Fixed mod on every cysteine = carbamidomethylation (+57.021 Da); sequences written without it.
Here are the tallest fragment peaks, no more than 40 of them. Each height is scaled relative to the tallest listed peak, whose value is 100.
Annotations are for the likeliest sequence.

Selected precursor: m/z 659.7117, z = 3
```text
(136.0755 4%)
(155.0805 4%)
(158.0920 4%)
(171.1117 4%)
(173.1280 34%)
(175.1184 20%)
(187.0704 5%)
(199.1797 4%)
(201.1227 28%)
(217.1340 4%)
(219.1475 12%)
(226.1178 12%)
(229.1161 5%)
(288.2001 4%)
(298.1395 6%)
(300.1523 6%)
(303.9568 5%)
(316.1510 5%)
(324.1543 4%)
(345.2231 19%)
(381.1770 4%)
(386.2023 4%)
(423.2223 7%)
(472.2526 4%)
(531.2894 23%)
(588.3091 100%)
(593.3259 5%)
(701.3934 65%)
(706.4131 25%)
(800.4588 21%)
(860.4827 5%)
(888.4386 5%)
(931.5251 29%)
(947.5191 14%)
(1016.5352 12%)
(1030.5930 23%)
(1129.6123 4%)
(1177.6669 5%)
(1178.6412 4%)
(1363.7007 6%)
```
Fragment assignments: 175.12 [y1], 288.20 [y2], 345.22 [y3], 531.29 [y5], 588.31 [y6], 701.39 [y7], 800.46 [y8], 947.52 [y9], 706.41 [b7], 860.48 [b9], 931.53 [b10], 1030.59 [b11], 1177.67 [b12], 158.09 [y1-NH3], 199.18 [a2], 155.08 [GP internal], 171.11 [LG internal], 187.07 [GE internal], 201.12 [EV-CO internal], 226.12 [PGA internal], 229.12 [EV internal], 300.15 [EGL internal], 324.15 [PPE internal], 381.18 [GPPE internal], 423.22 [PPEV internal], 472.25 [PGAVF internal]
Plausible peptides:
1) LLGPPEVPGAVFVLGGEGLR	0.99
Error: +1.9 ppm
Matched intensity: 80%
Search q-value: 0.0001

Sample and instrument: Organism of origin: Felis catus. Sample details: material: brain tissue; health: healthy. The enzyme used for digestion was trypsin. The instrument in this experiment was Q Exactive HF; ions were fragmented by HCD.